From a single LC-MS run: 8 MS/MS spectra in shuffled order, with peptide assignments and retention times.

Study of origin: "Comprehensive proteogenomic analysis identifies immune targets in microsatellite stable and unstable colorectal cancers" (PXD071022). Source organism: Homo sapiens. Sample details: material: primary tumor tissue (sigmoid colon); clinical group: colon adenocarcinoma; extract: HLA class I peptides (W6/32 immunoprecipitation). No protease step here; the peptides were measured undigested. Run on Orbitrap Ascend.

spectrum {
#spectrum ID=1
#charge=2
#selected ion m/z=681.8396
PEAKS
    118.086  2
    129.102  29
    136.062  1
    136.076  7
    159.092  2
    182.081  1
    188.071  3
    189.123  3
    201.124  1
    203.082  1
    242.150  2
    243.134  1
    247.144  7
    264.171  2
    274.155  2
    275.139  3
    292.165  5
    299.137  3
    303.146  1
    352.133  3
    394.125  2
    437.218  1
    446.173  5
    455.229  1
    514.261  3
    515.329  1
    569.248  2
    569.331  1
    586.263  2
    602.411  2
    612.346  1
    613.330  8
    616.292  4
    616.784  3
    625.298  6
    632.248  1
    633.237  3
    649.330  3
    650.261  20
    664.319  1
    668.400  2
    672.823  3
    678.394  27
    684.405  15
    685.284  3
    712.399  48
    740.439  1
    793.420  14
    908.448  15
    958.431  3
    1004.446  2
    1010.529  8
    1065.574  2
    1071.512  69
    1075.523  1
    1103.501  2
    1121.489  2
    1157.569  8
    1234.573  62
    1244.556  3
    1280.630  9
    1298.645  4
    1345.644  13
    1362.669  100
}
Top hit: KYYDDYRVQL
Match confidence: 99%
Assignments:
| m/z | ion |
|---|---|
| 136.076 | imm. Y |
| 242.150 | y2-H2O |
| 243.134 | y2-NH3 |
| 264.171 | a2 |
| 274.155 | b2-H2O |
| 275.139 | b2-NH3 |
| 292.165 | b2 |
| 394.125 | internal YDD |
| 437.218 | b3-H2O |
| 455.229 | b3 |
| 515.329 | y4 |
| 616.292 | b9 2+ |
| 678.394 | y5 |
| 685.284 | b5 |
| 793.420 | y6 |
| 908.448 | y7 |
| 1004.446 | b7 |
| 1071.512 | y8 |
| 1234.573 | y9 |
| 1362.669 | precursor |
RT: 69.2 min

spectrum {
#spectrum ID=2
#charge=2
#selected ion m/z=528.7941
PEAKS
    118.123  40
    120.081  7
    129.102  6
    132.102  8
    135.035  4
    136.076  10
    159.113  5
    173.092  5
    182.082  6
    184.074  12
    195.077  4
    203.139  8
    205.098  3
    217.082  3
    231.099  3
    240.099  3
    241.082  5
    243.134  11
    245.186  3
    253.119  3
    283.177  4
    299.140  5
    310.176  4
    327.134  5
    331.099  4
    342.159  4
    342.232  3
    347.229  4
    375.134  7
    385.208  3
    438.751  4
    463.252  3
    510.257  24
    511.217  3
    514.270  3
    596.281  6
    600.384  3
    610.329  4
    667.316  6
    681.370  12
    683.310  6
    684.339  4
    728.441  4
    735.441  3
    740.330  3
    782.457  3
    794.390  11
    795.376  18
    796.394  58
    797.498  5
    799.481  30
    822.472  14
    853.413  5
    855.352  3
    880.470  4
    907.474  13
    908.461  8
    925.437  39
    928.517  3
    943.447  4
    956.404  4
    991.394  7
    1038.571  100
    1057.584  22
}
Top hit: QEAQRAQLL
Match confidence: 99%
Assignments:
| m/z | ion |
|---|---|
| 132.102 | y1 |
| 240.099 | b2-H2O |
| 241.082 | b2-NH3 |
| 245.186 | y2 |
| 463.252 | b8 2+ |
| 596.281 | b5-NH3 |
| 600.384 | y5 |
| 667.316 | b6-NH3 |
| 684.339 | b6 |
| 728.441 | y6 |
| 782.457 | y7-NH3 |
| 794.390 | b7-H2O |
| 795.376 | b7-NH3 |
| 799.481 | y7 |
| 907.474 | b8-H2O |
| 908.461 | b8-NH3 |
| 928.517 | y8 |
RT: 44.4 min

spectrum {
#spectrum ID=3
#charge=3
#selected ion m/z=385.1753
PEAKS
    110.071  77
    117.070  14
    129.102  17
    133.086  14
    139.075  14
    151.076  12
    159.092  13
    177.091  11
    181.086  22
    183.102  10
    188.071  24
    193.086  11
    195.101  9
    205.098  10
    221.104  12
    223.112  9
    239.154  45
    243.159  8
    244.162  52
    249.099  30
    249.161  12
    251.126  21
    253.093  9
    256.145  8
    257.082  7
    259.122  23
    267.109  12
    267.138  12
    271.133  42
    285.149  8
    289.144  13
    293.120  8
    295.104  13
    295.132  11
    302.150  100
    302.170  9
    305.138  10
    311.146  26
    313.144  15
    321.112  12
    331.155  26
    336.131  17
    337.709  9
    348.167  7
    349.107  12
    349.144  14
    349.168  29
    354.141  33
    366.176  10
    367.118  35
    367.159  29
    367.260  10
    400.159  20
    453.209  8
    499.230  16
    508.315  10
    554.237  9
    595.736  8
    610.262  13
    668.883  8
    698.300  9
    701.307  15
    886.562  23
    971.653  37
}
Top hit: SEHVFDHPW
Match confidence: 99%
Assignments:
| m/z | ion |
|---|---|
| 110.071 | imm. H |
| 159.092 | imm. W |
| 205.098 | y1 |
| 302.150 | y2 |
| 336.131 | b3-H2O |
| 348.167 | internal EHV-H2O |
| 354.141 | b3 |
| 366.176 | internal EHV |
| 400.159 | internal FDH |
| 453.209 | b4 |
| 499.230 | internal HVFD |
| 554.237 | y4 |
| 701.307 | y5 |
RT: 67.1 min

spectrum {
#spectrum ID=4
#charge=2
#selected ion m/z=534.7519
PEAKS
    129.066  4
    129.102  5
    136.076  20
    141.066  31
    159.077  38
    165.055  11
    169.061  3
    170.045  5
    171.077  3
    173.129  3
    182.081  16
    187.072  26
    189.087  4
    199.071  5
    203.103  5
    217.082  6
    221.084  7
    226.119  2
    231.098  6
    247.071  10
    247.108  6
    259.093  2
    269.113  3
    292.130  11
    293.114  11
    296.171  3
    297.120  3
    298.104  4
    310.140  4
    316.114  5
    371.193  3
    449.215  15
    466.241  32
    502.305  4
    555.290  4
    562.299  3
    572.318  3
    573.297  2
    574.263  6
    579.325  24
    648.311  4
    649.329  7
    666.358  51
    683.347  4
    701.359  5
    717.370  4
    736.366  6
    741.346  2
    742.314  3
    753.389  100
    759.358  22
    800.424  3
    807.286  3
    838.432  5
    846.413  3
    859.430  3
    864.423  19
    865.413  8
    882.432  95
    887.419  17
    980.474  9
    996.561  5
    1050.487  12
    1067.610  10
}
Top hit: GEESSIRQY
Match confidence: 99%
Assignments:
| m/z | ion |
|---|---|
| 136.076 | imm. Y |
| 159.077 | a2 |
| 169.061 | b2-H2O |
| 182.081 | y1 |
| 187.072 | b2 |
| 189.087 | internal ES-CO |
| 199.071 | internal ES-H2O |
| 217.082 | internal ES |
| 231.098 | internal EE-CO |
| 259.093 | internal EE |
| 292.130 | y2-H2O |
| 293.114 | y2-NH3 |
| 298.104 | b3-H2O |
| 310.140 | y2 |
| 316.114 | b3 |
| 449.215 | y3-NH3 |
| 466.241 | y3 |
| 562.299 | y4-NH3 |
| 579.325 | y4 |
| 649.329 | y5-NH3 |
| 666.358 | y5 |
| 736.366 | y6-NH3 |
| 741.346 | b7-H2O |
| 753.389 | y6 |
| 759.358 | b7 |
| 859.430 | a8 |
| 864.423 | y7-H2O |
| 865.413 | y7-NH3 |
| 882.432 | y7 |
| 887.419 | b8 |
RT: 32.5 min

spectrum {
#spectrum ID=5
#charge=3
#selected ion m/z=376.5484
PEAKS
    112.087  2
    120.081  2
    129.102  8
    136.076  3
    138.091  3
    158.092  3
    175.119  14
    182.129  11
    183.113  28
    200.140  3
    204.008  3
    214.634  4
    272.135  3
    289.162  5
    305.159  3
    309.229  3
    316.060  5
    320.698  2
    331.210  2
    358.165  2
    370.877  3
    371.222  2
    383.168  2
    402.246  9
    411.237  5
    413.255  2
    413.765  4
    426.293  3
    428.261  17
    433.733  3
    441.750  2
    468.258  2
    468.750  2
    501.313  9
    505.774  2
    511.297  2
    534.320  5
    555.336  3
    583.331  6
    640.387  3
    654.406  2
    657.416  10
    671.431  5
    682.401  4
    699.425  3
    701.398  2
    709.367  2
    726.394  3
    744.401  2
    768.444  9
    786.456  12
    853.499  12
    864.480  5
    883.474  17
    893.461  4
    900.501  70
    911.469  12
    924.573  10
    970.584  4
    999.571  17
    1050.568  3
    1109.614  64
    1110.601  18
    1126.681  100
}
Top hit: QVNERVLNR
Match confidence: 99%
Assignments:
| m/z | ion |
|---|---|
| 112.087 | imm. R-NH3 |
| 158.092 | y1-NH3 |
| 175.119 | y1 |
| 200.140 | a2 |
| 272.135 | y2-NH3 |
| 289.162 | y2 |
| 305.159 | b5-H2O 2+ |
| 320.698 | y5-NH3 2+ |
| 402.246 | y3 |
| 411.237 | b7-H2O 2+ |
| 441.750 | y7-H2O 2+ |
| 468.258 | b8-H2O 2+ |
| 468.750 | b8-NH3 2+ |
| 501.313 | y4 |
| 640.387 | y5-NH3 |
| 657.416 | y5 |
| 709.367 | b6-NH3 |
| 726.394 | b6 |
| 768.444 | y6-H2O |
| 786.456 | y6 |
| 883.474 | y7-NH3 |
| 900.501 | y7 |
| 999.571 | y8 |
RT: 27.2 min

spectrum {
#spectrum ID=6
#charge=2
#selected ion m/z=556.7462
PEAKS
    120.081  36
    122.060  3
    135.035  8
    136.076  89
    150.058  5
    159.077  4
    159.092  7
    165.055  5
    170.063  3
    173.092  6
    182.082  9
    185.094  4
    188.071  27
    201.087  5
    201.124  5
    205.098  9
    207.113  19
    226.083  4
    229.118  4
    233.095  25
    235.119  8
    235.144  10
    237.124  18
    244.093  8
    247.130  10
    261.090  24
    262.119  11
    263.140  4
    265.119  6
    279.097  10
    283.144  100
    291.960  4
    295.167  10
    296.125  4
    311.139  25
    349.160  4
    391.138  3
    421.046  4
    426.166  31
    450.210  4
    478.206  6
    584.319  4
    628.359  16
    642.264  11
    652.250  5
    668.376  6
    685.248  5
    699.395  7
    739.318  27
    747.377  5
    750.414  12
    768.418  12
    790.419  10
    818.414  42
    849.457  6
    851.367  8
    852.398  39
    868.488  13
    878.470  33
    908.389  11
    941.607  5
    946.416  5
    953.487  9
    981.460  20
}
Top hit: MELPHGGEGW
Match confidence: 99%
Assignments:
| m/z | ion |
|---|---|
| 159.092 | imm. W |
| 205.098 | y1 |
| 226.083 | internal GGE-H2O |
| 233.095 | a2 |
| 244.093 | internal GGE |
| 261.090 | b2 |
| 262.119 | y2 |
| 349.160 | internal PHGG |
| 478.206 | internal PHGGE |
| 642.264 | y6 |
| 739.318 | y7 |
| 851.367 | b8 |
| 852.398 | y8 |
| 908.389 | b9 |
| 981.460 | y9 |
Likely interfering peptide: AYQDRLAYL, 2+, precursor 556.79. Ions: y2 295.167, b6 747.377, y6 750.414, b7 818.414, y7 878.470
RT: 74.6 min

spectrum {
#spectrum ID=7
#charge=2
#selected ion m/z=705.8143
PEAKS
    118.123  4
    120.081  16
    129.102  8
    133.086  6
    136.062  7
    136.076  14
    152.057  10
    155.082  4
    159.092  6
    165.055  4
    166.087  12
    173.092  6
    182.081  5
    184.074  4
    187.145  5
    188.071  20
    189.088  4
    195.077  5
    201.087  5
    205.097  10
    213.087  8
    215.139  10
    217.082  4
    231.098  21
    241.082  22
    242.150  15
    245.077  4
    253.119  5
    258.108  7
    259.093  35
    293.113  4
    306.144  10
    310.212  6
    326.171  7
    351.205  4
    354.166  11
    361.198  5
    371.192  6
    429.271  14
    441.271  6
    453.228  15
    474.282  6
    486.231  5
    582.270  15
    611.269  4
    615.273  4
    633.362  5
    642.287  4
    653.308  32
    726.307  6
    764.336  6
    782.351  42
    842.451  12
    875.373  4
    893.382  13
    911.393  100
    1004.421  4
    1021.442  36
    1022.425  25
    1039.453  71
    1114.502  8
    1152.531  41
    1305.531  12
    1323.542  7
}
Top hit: EEIQEEAERMF
Match confidence: 99%
Assignments:
| m/z | ion |
|---|---|
| 120.081 | imm. F |
| 166.087 | y1 |
| 173.092 | internal EA-CO |
| 201.087 | internal EA |
| 231.098 | a2 |
| 241.082 | b2-H2O |
| 242.150 | internal IQ |
| 258.108 | internal QE |
| 259.093 | b2 |
| 354.166 | b3-H2O |
| 371.192 | internal EIQ |
| 453.228 | y3 |
| 486.231 | internal EAER |
| 582.270 | y4 |
| 611.269 | b5-H2O |
| 653.308 | y5 |
| 764.336 | y6-H2O |
| 782.351 | y6 |
| 893.382 | y7-H2O |
| 911.393 | y7 |
| 1021.442 | y8-H2O |
| 1022.425 | y8-NH3 |
| 1039.453 | y8 |
| 1114.502 | b9 |
| 1152.531 | y9 |
RT: 86.6 min

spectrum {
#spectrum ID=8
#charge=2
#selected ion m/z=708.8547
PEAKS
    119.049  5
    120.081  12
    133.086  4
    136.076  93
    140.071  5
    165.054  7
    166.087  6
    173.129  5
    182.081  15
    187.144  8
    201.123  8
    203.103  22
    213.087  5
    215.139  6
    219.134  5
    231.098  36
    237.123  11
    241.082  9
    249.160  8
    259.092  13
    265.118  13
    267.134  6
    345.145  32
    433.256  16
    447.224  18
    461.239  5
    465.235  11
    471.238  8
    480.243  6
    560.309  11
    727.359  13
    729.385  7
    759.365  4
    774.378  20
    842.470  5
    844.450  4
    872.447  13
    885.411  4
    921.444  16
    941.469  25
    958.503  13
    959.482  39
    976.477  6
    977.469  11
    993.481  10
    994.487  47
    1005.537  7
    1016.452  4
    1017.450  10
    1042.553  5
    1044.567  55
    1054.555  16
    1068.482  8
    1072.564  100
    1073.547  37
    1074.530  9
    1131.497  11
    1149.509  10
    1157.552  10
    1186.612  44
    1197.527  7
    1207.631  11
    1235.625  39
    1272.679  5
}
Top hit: TEIDGRSISLYY
Match confidence: 99%
Assignments:
| m/z | ion |
|---|---|
| 136.076 | imm. Y |
| 173.129 | internal SI-CO |
| 182.081 | y1 |
| 201.123 | internal SI |
| 203.103 | a2 |
| 213.087 | b2-H2O |
| 231.098 | b2 |
| 345.145 | y2 |
| 471.238 | b9-H2O 2+ |
| 480.243 | b9 2+ |
| 759.365 | b7 |
| 844.450 | a8 |
| 872.447 | b8 |
| 941.469 | b9-H2O |
| 958.503 | y8 |
| 959.482 | b9 |
| 1044.567 | a10 |
| 1054.555 | b10-H2O |
| 1072.564 | b10 |
| 1186.612 | y10 |
| 1207.631 | a11 |
| 1235.625 | b11 |
RT: 85.6 min